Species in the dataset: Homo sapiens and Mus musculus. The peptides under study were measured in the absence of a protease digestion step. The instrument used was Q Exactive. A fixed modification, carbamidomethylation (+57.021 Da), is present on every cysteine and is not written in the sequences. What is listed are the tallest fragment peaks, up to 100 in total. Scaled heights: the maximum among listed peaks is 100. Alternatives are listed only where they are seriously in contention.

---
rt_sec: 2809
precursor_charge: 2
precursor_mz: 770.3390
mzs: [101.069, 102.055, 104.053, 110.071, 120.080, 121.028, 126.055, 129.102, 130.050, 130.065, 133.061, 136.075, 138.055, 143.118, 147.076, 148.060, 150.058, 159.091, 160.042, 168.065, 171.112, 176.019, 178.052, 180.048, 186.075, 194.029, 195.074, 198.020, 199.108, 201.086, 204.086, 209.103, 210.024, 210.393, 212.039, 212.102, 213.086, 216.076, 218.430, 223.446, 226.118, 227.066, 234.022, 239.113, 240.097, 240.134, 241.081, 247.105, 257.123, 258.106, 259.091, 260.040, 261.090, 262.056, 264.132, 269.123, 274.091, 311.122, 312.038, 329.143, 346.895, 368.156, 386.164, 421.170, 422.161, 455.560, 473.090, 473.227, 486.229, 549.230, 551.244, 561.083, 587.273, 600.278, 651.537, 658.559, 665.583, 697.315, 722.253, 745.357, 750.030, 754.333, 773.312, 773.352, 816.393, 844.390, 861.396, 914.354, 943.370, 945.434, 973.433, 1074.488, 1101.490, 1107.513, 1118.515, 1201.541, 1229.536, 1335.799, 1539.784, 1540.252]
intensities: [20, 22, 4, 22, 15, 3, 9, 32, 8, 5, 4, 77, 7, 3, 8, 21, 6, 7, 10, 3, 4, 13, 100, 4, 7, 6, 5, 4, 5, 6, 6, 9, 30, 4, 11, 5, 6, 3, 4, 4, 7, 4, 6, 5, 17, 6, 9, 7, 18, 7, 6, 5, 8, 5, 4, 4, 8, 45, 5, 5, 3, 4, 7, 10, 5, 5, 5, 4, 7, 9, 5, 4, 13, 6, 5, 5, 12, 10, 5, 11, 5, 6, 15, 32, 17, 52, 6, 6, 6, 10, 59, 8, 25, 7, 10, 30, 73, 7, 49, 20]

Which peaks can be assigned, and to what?
Imm-Q 101.069, Imm-E 102.055, y(1)-18 130.050, Imm-Y 136.075, y(1) 148.060, Imm-W 159.091, y(2) 311.122, internal AEQ 329.143, internal EQQ-18 368.156, internal EQQ 386.164, y(3)-18 421.170, b(4) 486.229, y(4)-18 549.230, b(9)^2 551.244, b(5) 587.273, a(6) 745.357, b(6) 773.352, a(7) 816.393, b(7) 844.390, a(8) 945.434, b(8) 973.433, b(9) 1101.490, b(10) 1229.536

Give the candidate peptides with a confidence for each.
- DDRVTWAEQQYE [99%]